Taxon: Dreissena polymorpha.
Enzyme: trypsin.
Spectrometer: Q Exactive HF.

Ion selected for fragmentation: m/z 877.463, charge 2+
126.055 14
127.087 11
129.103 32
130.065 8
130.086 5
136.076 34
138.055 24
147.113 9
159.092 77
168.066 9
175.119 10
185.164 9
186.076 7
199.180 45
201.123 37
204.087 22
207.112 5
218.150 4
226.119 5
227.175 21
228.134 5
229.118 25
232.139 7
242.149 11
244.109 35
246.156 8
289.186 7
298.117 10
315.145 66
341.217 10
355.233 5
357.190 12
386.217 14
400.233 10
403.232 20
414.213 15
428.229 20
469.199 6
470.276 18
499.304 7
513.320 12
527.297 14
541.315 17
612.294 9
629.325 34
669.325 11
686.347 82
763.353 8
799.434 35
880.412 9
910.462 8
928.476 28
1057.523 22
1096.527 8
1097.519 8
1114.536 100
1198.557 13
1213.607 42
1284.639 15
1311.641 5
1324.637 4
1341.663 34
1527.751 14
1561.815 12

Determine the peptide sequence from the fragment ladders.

Neutral mass 1752.911 Da (precursor m/z 877.463, 2+).

y series, read from the C-terminus, beginning at water plus a proton (19.018):
y1 147.113: +128.095 = K
y2 218.150: +71.037 = A
y3 289.186: +71.036 = A
y4 403.232: +114.046 = N
y6 629.325: +226.093 = a gap that may be E + P (this step gives no order)
y7 686.347: +57.022 = G
y8 799.434: +113.087 = L/I
y9 928.476: +129.042 = E
y10 1057.523: +129.047 = E
y11 1114.536: +57.013 = G
y12 1213.607: +99.071 = V
y13 1284.639: +71.032 = A
y14 1341.663: +57.024 = G
y15 1527.751: +186.088 = W
The whole peptide (MH+) lies 226.17 above the last y ion, matching maybe L/I + L/I

b ladder (N-terminus first), start = proton (1.007):
b2 227.175: +226.168 = maybe L/I + L/I
b4 470.276: +243.101 = a gap that may be D + Q, or E + N, or G + W (this step gives no order)
b5 541.315: +71.039 = A

The steps fix (226.168 Da)WGAVGEELG(226.093 Da)NAAK, where a mass stands for residues that they leave open. Leu and Ile weigh the same, so both are written L.

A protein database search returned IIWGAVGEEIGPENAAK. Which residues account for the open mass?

226.168: II, 226.168 by calculation
226.093: PE, 226.095 by calculation
Whole peptide: calculated 1752.905 Da, measured 1752.911.

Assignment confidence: firm
Marked peaks:
m/z 147.113: y1
m/z 218.150: y2
m/z 289.186: y3
m/z 403.232: y4
m/z 629.325: y6
m/z 686.347: y7
m/z 799.434: y8
m/z 928.476: y9
m/z 1057.523: y10
m/z 1114.536: y11
m/z 1213.607: y12
m/z 1284.639: y13
m/z 1341.663: y14
m/z 1527.751: y15
m/z 227.175: b2
m/z 470.276: b4
m/z 541.315: b5
m/z 129.103: y1-H2O
m/z 130.086: y1-NH3
m/z 201.123: y2-NH3
m/z 612.294: y6-NH3
m/z 669.325: y7-NH3
m/z 910.462: y9-H2O
m/z 1096.527: y11-H2O
m/z 1097.519: y11-NH3
m/z 1324.637: y14-NH3
m/z 199.180: a2
m/z 513.320: a5
m/z 228.134: int. GAV
m/z 244.109: int. WG
m/z 315.145: int. WGA
m/z 357.190: int. IWG
m/z 414.213: int. WGAV
m/z 428.229: int. IWGA
m/z 159.092: W immonium